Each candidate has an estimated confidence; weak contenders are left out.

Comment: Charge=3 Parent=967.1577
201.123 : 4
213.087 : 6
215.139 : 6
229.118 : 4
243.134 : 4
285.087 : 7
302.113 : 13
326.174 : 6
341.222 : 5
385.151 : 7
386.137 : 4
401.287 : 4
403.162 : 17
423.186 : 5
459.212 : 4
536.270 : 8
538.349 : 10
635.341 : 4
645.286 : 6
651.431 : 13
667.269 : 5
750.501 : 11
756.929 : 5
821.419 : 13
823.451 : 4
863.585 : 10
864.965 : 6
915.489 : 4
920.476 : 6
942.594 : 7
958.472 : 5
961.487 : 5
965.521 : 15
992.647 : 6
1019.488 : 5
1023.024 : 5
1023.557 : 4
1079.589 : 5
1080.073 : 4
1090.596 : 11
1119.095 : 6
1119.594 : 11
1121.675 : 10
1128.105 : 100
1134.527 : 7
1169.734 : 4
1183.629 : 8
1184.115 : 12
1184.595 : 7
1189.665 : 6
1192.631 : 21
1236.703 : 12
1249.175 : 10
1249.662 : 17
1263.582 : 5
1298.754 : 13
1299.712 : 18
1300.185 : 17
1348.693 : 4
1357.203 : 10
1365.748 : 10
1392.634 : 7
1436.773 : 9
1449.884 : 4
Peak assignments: 401.287: y(3) +LLR, 538.349: y(4) +H, 651.431: y(5) +L, 750.501: y(6) +V, 863.585: y(7) +L, 1121.675: y(9) +EE, 1236.703: y(10) +D, 1365.748: y(11) +E, 1436.773: y(12) +A, 1023.024: y(18)++, 1079.589: y(19)++ +L, 1128.105: y(20)++ +P, 1192.631: y(21)++ +E, 1249.175: y(22)++ +L, 1357.203: y(24)++ +DT, 302.113: b(2) +WD, 403.162: b(3) +T, 645.286: b(5) +LE, 1263.582: b(11), 1348.693: y(11)-NH3, 1119.095: y(20)-H2O++, 1119.594: y(20)-NH3++, 1183.629: y(21)-H2O++, 1184.115: y(21)-NH3++, 385.151: b(3)-H2O, 961.487: prec-NH3+++, 201.123: int LS, 215.139: int TL, 243.134: int LE, 459.212: int DTLE
Best hit: WDTLEPLDTGLSLAEDEELVLHLLR + a sodium ion in place of a proton (+21.982 Da) (site open) - strong, 90%
Source protein: Probable ATP-dependent RNA helicase DDX10 (DDX10, Q13206)
Organism: Homo sapiens
Observed mass: 2898.451 Da

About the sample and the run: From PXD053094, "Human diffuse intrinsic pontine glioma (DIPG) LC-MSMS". Sample: Homo sapiens. Sample conditions: material: anti-Flag immunoprecipitate from whole-cell lysate; extract: Flag affinity pull-down, SDS-PAGE gel bands. The digesting enzyme was trypsin. Spectra from Q Exactive HF, fragmentation method HCD.